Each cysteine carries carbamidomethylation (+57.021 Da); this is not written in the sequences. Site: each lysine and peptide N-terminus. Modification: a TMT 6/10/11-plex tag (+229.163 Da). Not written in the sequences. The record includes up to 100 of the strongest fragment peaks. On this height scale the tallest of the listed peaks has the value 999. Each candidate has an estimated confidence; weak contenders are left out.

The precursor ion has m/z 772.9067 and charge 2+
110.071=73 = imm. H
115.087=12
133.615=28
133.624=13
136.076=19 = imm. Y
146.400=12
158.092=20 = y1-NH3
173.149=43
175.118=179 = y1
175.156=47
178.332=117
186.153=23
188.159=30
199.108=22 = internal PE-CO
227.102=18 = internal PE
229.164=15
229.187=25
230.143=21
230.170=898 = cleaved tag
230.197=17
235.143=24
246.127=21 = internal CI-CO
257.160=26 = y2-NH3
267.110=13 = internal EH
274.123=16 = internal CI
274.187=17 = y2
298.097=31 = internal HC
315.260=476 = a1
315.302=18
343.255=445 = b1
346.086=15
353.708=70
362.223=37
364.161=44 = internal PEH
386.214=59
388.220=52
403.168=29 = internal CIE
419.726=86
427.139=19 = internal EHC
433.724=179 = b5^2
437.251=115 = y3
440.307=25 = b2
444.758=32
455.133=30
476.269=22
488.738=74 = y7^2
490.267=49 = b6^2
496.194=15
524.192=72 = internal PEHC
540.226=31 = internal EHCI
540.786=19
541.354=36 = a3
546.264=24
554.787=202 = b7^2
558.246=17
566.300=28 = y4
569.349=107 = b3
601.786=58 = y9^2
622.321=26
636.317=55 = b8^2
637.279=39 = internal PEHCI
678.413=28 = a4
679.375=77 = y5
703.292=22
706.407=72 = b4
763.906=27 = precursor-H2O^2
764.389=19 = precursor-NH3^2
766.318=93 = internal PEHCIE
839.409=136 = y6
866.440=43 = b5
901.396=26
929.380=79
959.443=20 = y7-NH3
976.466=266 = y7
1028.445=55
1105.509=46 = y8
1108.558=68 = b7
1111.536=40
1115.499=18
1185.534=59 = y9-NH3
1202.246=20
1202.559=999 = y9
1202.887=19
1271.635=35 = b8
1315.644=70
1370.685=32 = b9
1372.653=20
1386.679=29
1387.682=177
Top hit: LPEHCIEYVR [high, 99%]
PTMs: only the fixed ones
Calculated monoisotopic mass: 1543.8020 Da
Error: -2.0 ppm
Explained intensity: 78%
Bonds covered: 9 of 9
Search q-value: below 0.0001
Protein: NEDD8-activating enzyme E1 catalytic subunit (UBA3, Q8TBC4)
Residues: 245-254
Protein's organism: Homo sapiens

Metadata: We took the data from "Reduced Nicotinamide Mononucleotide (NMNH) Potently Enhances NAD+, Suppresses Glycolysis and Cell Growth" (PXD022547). The sample material stems from Homo sapiens. Proteins extracted in 8 M urea, reduced, alkylated, trypsin digested 14 h, TMT sixplex labelled, pooled, desalted, HPLC fractionated; nano-LC-MS/MS on Orbitrap Fusion Lumos in data-dependent acquisition. Sample details: material: cultured cells. Digestion protease: trypsin. Note that the data were acquired on Orbitrap Fusion Lumos with HCD fragmentation.